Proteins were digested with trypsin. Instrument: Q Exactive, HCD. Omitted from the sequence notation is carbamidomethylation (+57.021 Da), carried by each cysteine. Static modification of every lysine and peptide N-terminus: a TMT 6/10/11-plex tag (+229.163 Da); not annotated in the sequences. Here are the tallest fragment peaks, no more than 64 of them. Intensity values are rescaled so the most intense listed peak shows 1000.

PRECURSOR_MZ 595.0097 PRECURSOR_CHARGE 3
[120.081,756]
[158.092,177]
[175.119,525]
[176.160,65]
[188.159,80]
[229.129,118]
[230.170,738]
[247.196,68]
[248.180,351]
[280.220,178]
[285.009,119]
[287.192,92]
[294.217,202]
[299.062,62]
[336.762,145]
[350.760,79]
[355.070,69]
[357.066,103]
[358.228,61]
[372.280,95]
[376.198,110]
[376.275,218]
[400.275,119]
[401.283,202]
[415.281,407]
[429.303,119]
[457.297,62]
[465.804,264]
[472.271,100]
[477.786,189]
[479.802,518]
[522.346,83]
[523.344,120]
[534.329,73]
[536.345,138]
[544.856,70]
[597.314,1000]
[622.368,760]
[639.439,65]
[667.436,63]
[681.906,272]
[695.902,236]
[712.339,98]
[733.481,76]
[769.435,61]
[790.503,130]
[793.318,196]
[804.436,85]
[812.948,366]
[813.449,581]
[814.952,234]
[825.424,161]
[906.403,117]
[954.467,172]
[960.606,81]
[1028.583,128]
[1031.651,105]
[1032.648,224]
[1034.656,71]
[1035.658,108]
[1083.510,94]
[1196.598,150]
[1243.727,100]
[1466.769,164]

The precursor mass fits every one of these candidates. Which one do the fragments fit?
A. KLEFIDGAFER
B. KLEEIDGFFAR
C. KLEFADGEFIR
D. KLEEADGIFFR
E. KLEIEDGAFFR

Choose B, KLEEIDGFFAR.

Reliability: 0.99
What each peak is: 597.314: y5; 622.368: b7^2; 120.081: imm F; 230.170: intact tag; 175.119: y1; 479.802: b4^2; 415.281: b3^2; 695.902: b8^2; 294.217: b1^2; 158.092: y1-NH3; 954.467: y8; 825.424: y7; 1196.598: y10; 536.345: b5^2; 229.129: y2-NH3; 376.198: y3-NH3; 1243.727: b7; 712.339: y6; 1083.510: y9; 350.760: b2^2; 769.435: b9^2